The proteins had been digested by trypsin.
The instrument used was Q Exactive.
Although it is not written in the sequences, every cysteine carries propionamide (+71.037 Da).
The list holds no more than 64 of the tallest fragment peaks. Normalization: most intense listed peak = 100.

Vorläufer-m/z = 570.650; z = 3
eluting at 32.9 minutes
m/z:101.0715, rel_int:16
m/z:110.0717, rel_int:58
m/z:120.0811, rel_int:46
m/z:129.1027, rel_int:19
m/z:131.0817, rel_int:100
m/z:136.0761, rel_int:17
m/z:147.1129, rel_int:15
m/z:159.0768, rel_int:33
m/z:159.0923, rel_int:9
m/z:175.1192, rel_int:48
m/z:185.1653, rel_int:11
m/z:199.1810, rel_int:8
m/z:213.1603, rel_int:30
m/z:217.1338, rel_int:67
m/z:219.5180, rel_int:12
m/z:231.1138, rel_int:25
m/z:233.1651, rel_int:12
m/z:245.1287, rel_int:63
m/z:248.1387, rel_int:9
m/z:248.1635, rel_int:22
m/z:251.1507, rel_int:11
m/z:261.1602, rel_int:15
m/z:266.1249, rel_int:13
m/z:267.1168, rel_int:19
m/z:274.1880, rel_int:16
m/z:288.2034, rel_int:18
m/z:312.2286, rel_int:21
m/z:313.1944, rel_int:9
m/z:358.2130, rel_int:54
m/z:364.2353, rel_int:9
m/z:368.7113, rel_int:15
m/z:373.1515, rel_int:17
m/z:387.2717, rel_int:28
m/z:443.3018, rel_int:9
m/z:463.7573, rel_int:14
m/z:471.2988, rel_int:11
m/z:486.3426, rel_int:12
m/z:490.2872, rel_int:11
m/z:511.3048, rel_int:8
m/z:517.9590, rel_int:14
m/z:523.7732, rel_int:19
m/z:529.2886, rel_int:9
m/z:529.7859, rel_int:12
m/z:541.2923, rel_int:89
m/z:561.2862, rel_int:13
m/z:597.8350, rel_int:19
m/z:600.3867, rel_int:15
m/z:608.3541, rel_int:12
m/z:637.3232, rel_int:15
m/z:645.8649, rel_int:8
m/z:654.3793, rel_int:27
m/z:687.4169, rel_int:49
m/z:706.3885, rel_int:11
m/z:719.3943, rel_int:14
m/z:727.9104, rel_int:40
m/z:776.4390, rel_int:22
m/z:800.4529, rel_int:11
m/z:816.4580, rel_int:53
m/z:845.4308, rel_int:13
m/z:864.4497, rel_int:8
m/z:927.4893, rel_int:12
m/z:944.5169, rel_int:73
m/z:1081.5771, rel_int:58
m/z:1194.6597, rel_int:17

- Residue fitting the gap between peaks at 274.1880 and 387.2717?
  A residue mass of 113.0841, that of leucine or isoleucine (L/I), matches the observed gap of 113.0837.

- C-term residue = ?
  R, arginine.

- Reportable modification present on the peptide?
  None to report.

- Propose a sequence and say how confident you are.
  SAPFLIHQESNVIVR
Confidence: almost certain, 99%

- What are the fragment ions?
  101.0715 is imm(Q); 110.0717 is imm(H); 120.0811 is imm(F); 131.0817 is a2+; 159.0768 is b2+; 175.1192 is y1+; 185.1653 is int(VI-CO); 213.1603 is int(VI); 217.1338 is int(PF-CO); 233.1651 is int(FL-CO); 245.1287 is int(PF); 251.1507 is int(IH); 261.1602 is int(FL); 266.1249 is int(HQ); 274.1880 is y2+; 312.2286 is int(VIV); 358.2130 is int(PFL); 364.2353 is int(LIH); 387.2717 is y3+; 463.7573 is y8-H2O++; 471.2988 is int(PFLI); 486.3426 is y4+; 511.3048 is int(FLIH); 517.9590 is y13+++; 541.2923 is y9++; 597.8350 is y10++; 600.3867 is y5+; 608.3541 is int(PFLIH); 645.8649 is y11-NH3++; 654.3793 is y11++; 687.4169 is y6+; 719.3943 is y12-NH3++; 727.9104 is y12++; 776.4390 is y13++; 816.4580 is y7+; 927.4893 is y8-NH3+; 944.5169 is y8+; 1081.5771 is y9+; 1194.6597 is y10+